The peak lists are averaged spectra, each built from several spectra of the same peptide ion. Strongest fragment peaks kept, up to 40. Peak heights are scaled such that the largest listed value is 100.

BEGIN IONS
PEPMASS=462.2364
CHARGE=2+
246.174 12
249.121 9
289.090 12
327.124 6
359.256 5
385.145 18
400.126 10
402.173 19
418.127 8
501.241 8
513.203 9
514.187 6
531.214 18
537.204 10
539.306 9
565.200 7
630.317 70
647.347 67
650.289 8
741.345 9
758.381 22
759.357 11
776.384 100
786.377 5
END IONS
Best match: FEQC(+57.02)LVK, near certain
Formula: C41H66N10O12S
Order not shown by the fragments: Q3-C4, V6-K7
Peak identities: 246.174 = y(2); 359.256 = y(3); 647.347 = y(5); 776.384 = y(6); 565.200 = b(4); 630.317 = y(5)-NH3; 758.381 = y(6)-H2O; 759.357 = b(6)-H2O; 249.121 = a(2); 537.204 = a(4); 289.090 = int QC(+57.02); 400.126 = int EQC(+57.02)-H2O; 402.173 = int QC(+57.02)L; 418.127 = int EQC(+57.02); 501.241 = int QC(+57.02)LV; 531.214 = int EQC(+57.02)L

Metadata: This sample is of Zea mays origin. Fragment ions were generated by CID.